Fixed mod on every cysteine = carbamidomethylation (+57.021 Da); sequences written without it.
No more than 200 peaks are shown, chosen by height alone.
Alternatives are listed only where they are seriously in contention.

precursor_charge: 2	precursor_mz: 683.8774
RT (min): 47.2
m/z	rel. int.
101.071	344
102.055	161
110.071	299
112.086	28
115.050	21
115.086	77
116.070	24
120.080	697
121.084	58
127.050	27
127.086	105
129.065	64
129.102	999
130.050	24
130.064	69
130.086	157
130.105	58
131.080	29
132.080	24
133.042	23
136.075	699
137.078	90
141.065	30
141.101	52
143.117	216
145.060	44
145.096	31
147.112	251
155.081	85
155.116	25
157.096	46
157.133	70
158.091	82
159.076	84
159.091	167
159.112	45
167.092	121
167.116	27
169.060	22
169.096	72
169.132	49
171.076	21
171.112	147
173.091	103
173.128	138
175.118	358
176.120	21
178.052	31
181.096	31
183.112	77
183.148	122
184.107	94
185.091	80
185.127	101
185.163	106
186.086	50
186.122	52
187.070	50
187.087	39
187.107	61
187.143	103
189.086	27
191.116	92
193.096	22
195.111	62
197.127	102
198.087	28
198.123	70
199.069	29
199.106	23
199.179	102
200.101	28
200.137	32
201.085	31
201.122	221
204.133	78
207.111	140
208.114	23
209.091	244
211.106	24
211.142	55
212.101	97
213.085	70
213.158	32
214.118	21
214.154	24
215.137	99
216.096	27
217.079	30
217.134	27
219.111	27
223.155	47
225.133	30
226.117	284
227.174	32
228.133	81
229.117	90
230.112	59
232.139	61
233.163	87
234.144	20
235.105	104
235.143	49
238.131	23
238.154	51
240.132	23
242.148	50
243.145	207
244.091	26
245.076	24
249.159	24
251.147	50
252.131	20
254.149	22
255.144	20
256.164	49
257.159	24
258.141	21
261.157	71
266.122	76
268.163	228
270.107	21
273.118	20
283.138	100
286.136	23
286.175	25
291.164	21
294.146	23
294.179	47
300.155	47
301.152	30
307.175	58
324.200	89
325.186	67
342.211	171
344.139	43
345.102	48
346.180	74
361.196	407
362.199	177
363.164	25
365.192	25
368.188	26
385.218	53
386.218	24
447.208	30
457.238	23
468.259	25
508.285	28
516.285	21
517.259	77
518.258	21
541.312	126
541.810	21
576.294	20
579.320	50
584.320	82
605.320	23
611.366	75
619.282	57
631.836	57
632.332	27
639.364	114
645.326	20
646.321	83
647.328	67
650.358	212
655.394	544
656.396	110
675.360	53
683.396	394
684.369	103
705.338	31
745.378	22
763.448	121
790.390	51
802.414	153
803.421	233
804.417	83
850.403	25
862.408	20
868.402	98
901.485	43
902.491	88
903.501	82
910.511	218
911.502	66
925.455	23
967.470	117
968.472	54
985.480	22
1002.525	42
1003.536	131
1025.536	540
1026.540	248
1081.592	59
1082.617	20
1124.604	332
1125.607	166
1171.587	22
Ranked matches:
  NKVDFIAASFVR (99%)
Molecular formula: C63H99N17O17
Calculated mass: 1365.7405 Da
Error: -0.2 ppm
Intensity explained: 23%
Bond coverage: 8 of 11
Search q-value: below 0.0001
Protein match: Pyruvate kinase (PK4, Q2TSW7)
Residues whose order the peaks leave open: N1-K2, S9-V11
Annotated peaks: 112.09 imm(R-NH3), 120.08 imm(F), 121.08 imm(F) isotope, 158.09 y1-NH3, 175.12 y1, 176.12 y1 isotope, 212.10 AAS-H2O internal, 225.13 b2-H2O, 226.12 b2-NH3, 230.11 AAS internal, 243.15 b2, 256.16 IAA internal, 257.16 y2-NH3, 324.20 b3-H2O, 325.19 b3-NH3, 342.21 b3, 457.24 b4, 508.29 y4, 579.32 y5, 650.36 y6, 675.36 parent-NH3^2, 763.45 y7, 910.51 y8, 1025.54 y9, 1026.54 y9 isotope, 1124.60 y10, 1125.61 y10 isotope
Probable second peptide in the scan: YAQTVGVAVDWR [z=2] - 235.11 b2, 361.20 y2, 363.16 b3, 802.41 y7, 901.49 y8, 1002.53 y9

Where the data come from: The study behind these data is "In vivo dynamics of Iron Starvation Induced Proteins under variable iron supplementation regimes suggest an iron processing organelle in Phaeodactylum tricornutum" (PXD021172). Sample origin: Phaeodactylum tricornutum. Experimental condition: material: cells. For digestion, trypsin was used. MS/MS acquired on Q Exactive Plus.